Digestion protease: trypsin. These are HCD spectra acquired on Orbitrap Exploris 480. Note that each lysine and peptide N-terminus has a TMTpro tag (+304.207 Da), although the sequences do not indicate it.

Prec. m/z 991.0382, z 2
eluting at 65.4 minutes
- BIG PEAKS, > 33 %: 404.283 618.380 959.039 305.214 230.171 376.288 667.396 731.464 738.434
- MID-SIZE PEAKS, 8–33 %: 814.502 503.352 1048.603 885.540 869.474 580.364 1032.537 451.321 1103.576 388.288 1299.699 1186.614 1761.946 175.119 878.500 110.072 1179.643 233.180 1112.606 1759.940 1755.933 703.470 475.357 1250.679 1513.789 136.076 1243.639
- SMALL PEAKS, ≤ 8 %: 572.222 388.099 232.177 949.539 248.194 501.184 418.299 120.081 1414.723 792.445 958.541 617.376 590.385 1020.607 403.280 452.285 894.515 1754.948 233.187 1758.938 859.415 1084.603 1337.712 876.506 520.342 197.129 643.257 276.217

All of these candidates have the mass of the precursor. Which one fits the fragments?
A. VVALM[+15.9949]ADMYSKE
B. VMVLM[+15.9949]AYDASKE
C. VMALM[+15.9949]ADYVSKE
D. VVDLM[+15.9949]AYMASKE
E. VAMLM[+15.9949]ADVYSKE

Choose D, VVDLM[+15.9949]AYMASKE.

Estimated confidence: 99%
Peak annotations:
404.283 b1+
618.380 b3+
959.039 precursor-CH4SO++
305.214 intact tag
376.288 a1+
667.396 y3+
731.464 b4+
738.434 y4+
814.502 b5-CH4SO+
503.352 b2+
1048.603 b7-CH4SO+
885.540 b6-CH4SO+
869.474 y5+
580.364 y2+
1032.537 y6+
1103.576 y7+
1299.699 y9-CH4SO+
1186.614 y8-CH4SO+
878.500 b5+
1179.643 b8-CH4SO+
1112.606 b7+
703.470 a4+
475.357 a2+
1250.679 b9-CH4SO+
1513.789 y11-CH4SO+
136.076 imm Y
1243.639 b8+
949.539 b6+
1414.723 y10-CH4SO+
590.385 a3+
1084.603 a7+
1337.712 b10-CH4SO+
520.342 int(SK)